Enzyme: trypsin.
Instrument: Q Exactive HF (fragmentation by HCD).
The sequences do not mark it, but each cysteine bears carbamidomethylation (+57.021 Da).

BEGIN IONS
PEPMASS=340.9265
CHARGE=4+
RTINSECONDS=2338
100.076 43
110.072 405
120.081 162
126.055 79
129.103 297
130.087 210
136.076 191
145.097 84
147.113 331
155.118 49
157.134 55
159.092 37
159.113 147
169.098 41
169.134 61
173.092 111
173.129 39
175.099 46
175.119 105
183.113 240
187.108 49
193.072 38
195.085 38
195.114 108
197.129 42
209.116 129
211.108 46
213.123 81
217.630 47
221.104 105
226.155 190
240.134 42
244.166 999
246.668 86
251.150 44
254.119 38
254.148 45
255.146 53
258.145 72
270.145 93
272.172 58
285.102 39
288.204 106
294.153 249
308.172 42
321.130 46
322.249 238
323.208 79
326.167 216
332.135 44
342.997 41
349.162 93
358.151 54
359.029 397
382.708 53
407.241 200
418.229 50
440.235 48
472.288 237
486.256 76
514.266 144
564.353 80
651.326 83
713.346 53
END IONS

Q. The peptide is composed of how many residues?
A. It contains 11 residues.

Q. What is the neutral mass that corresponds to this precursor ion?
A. That works out to 1359.677 Da: (m/z − 1.00728) × 4.

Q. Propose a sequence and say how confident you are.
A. M(ox)HQIALHGYFK - confident, 99%

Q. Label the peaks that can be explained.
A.
110.07,H immonium
120.08,F immonium
129.10,y1-H2O
130.09,y1-NH3
136.08,Y immonium
147.11,y1
221.10,b2-CH4SO
285.10,b2
308.17,int(LHG)
326.17,y5^2
349.16,b3-CH4SO
358.15,int(HGY)
382.71,y6^2
418.23,y7^2
514.27,y4
651.33,y5

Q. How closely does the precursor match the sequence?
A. Theoretical m/z = 340.9262, thus error = +0.8 ppm.

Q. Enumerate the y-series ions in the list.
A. y1, y4, y5, y6 and y7.

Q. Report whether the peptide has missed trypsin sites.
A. Count: 0.